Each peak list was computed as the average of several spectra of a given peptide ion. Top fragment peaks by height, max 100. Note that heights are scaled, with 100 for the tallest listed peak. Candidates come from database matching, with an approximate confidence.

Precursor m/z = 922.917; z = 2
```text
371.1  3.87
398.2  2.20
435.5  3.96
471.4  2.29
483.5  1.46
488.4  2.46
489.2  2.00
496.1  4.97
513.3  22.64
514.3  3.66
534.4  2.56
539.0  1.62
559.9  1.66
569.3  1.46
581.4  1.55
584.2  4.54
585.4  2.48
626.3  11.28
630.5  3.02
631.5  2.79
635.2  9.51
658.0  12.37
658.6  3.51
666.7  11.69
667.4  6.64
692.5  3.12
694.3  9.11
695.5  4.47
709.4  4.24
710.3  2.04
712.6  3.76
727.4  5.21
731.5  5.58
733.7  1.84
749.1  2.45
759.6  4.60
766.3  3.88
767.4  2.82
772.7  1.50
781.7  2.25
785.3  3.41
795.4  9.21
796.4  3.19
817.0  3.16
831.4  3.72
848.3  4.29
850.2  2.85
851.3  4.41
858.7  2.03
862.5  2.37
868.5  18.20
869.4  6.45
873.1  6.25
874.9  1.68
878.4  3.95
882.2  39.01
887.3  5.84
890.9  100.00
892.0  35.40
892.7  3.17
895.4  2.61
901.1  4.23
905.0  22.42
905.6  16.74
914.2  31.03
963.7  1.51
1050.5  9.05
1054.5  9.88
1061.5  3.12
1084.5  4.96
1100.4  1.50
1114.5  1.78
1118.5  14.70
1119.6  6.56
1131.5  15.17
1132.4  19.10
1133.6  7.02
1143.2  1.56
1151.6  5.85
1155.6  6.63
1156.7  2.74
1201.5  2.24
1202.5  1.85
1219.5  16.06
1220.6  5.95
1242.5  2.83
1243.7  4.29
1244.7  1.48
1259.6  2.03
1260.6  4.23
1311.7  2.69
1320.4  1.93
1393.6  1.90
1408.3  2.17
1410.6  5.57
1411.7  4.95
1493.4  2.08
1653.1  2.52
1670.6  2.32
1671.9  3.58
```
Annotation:
mz,ion
398.2,b(4)
496.1,b(5)-17
513.3,b(5)
514.3,b(5) M+1
534.4,y(4)
626.3,b(6)
658.0,y(11)-18(2+)
666.7,y(11)(2+)
694.3,y(5)
709.4,b(7)-18
727.4,b(7)
766.3,b(8)-18
795.4,y(6)
796.4,y(6) M+1
817.0,y(14)(2+)
895.4,b(9)-18
914.2,prec-18(2+)
1050.5,b(10)
1061.5,y(8)
1118.5,y(9)
1119.6,y(9) M+1
1151.6,b(11)
1201.5,y(10)-18
1219.5,y(10)
1220.6,y(10) M+1
1393.6,b(13)-17
1410.6,b(13)
1411.7,b(13) M+1
Interpretation: Q(pyro)TANDLTGEHTC(cam)VM(ox)LR, probability 99%
Modified residues: cyclisation to pyroglutamate on Q1, carbamidomethylation on C12 and oxidation on M14; Molecular formula: C74H121N23O28S2; Monoisotopic mass: 1843.8193 Da; Matched intensity: 31%; Residues whose order the peaks leave open: Q1-T2, A3-N4, E9-H10, M14-R16

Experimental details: The sample was taken from Schizosaccharomyces pombe. Note that fragmentation was by CID. Fragments were measured at unit resolution, so match them within 0.5 m/z.